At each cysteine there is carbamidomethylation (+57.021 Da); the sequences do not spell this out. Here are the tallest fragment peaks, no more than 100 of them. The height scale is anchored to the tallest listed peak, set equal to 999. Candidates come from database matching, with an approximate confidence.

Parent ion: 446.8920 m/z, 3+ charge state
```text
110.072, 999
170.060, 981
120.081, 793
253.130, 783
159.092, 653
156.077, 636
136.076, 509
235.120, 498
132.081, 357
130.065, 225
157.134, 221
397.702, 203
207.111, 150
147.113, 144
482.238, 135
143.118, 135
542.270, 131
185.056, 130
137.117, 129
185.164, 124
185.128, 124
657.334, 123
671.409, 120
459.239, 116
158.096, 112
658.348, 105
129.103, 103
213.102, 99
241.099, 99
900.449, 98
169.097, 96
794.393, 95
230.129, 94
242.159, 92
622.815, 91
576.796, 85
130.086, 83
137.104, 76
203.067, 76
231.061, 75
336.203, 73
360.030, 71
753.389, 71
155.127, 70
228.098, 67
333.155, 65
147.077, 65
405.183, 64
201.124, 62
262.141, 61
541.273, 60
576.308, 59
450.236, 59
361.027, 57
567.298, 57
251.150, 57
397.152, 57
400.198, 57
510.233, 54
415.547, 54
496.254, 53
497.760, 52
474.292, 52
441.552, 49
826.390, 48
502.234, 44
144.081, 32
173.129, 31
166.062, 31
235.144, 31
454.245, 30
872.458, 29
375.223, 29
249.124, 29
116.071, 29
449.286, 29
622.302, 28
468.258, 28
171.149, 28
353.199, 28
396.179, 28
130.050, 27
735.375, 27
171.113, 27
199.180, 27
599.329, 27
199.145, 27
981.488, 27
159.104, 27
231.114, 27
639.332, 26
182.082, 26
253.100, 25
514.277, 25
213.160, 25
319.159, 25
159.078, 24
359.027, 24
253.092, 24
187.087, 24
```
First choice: WASSLHGSLFPH
Estimated confidence: 0.99
Close rivals: none
PTMs: none; Molecular formula: C63H87N17O16; Calculated mass: 1337.6517 Da; Cleavages seen: 10 of 11; Measured neutral mass: 1337.654 Da
Fragment assignments: 156.077 is y1 | 253.130 is y2 | 400.198 is y3 | 657.334 is y6 | 794.393 is y7 | 397.702 is y7 2+ | 454.245 is y8 2+ | 497.760 is y9 2+ | 541.273 is y10 2+ | 576.796 is y11 2+ | 826.390 is b8 | 235.120 is y2-H2O | 639.332 is y6-H2O | 230.129 is a2 | 110.072 is imm(H) | 120.081 is imm(F) | 159.092 is imm(W)

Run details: Source organism: Homo sapiens. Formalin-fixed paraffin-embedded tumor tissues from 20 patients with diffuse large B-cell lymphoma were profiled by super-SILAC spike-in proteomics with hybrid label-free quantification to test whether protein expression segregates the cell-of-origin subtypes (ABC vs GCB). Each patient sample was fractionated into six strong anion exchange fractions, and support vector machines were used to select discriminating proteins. Conditions of this sample: material: formalin-fixed paraffin-embedded tumor tissue; clinical group: diffuse large B-cell lymphoma; mixed: patient tumor and super-SILAC cell line standard; extract: tryptic peptides, strong anion exchange fractionation. Note that fragmentation was by HCD.